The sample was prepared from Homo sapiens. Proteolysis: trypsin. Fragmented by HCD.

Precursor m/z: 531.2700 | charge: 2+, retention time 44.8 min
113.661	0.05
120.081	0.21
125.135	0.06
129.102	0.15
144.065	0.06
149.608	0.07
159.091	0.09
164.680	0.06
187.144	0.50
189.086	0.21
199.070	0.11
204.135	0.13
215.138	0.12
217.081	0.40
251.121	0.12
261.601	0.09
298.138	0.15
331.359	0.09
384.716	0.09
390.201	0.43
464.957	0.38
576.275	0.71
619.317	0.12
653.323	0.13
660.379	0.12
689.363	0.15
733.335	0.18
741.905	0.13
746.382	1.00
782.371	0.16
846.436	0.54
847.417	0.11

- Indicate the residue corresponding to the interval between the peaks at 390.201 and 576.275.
  Peak-to-peak difference 186.074; matches tryptophan (W), residue mass 186.079.

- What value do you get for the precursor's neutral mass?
  Neutral mass = 2 × (m/z − 1.00728) = 1060.525 Da.

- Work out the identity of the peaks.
  204.135,y2 +GK
390.201,y4 +GE
576.275,y5 +W
689.363,y6 +I
746.382,y7 +G
217.081,b2 +DT
129.102,y1-H2O
199.070,b2-H2O
298.138,b3-H2O
189.086,a2
159.091,W immonium

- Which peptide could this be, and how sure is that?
  DTVGIWGEGK
Reliability: 90%